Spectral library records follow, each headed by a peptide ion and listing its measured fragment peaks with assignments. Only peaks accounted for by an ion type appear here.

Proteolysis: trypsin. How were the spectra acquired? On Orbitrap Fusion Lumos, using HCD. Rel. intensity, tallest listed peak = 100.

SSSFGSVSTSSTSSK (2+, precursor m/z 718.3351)
<p m="120.081" h="35"/> (imm F)
<p m="129.103" h="47"/> (y(1)-H2O)
<p m="130.087" h="8"/> (y(1)-NH3)
<p m="147.077" h="16"/> (a(2))
<p m="147.113" h="13"/> (y(1))
<p m="157.061" h="17"/> (b(2)-H2O)
<p m="175.072" h="15"/> (b(2))
<p m="207.113" h="34"/> (int(SF-CO))
<p m="234.145" h="11"/> (y(2))
<p m="235.108" h="12"/> (int(SF))
<p m="244.093" h="49"/> (b(3)-H2O)
<p m="262.104" h="8"/> (b(3))
<p m="274.120" h="13"/> (int(SFG-H2O))
<p m="292.130" h="13"/> (int(SFG))
<p m="321.177" h="17"/> (y(3))
<p m="391.163" h="7"/> (b(4)-H2O)
<p m="422.225" h="15"/> (y(4))
<p m="509.257" h="16"/> (y(5))
<p m="596.290" h="26"/> (y(6))
<p m="697.338" h="30"/> (y(7))
<p m="766.358" h="9"/> (y(8)-H2O)
<p m="784.370" h="100"/> (y(8))
<p m="883.439" h="41"/> (y(9))
<p m="970.471" h="40"/> (y(10))
<p m="1009.483" h="15"/> (y(11)-H2O)
<p m="1027.492" h="93"/> (y(11))
<p m="1174.561" h="18"/> (y(12))
<p m="1261.596" h="7"/> (y(13))
Confidence: near certain